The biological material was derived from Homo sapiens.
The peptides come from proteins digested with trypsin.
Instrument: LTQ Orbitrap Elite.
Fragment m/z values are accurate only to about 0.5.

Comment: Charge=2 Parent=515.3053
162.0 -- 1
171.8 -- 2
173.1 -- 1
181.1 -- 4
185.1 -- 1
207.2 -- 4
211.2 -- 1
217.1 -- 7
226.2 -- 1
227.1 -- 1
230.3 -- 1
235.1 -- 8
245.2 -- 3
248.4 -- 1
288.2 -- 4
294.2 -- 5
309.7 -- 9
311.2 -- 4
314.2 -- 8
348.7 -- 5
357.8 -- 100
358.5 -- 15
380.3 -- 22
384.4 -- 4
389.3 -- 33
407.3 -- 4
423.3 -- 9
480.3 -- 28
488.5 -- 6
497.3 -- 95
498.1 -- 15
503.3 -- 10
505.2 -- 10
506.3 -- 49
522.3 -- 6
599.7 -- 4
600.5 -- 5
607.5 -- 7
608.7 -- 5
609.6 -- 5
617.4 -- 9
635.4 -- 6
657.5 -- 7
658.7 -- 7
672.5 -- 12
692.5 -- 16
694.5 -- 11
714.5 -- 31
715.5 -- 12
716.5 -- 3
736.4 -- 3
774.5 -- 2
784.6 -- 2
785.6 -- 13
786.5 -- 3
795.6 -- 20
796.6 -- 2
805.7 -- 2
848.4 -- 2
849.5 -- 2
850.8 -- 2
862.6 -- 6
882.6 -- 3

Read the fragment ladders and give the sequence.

The neutral mass is 1028.596 Da for the 2+ precursor at m/z 515.3053.

Series: y; read from: C-terminus; start: water plus a proton (19.018):
y 181.1: +162.1 = unidentified residues
y 294.2: +113.1 = L/I
y 407.3: +113.1 = L/I
y 607.5: +200.2 = a gap, perhaps A + E, or C + P, or L/I + S, or T + V
y 694.5: +87.0 = S
y 795.6: +101.1 = T
y 882.6: +87.0 = S
MH+ - last y ion: 147.0 = F

We read the b series from the N-terminus, starting from a proton (1.007):
b 235.1: +234.1 = unidentified residues
b 423.3: +188.2 = a gap, perhaps G + M, or S + T
b 736.4: +313.1 = unidentified residues
b 849.5: +113.1 = L/I
Step from the last b ion to MH+ less water: 162.1 = unidentified residues

These singly charged ions give only part of the sequence: FSTS[gap 200.2]LL[gap 162.1]. Read L as L or I.

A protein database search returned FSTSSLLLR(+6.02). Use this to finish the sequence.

SL accounts for the 200.2 gap (calc. 200.116).
R(+6.02) accounts for the 162.1 gap (calc. 162.121).
The peptide's calculated mass is 1028.596 Da.

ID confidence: 99%
Identified fragments: y1 181.1, a2 207.2, b2-H2O 217.1, b2 235.1, y2 294.2, y3-H2O or y7-H2O++ 389.3, y3 407.3, b4 423.3, y4-NH3 503.3, precursor-H2O++ 506.3, y5 607.5, y6 694.5, b7 736.4, y7 795.6, y7 13C 796.6, b8 849.5, y8 882.6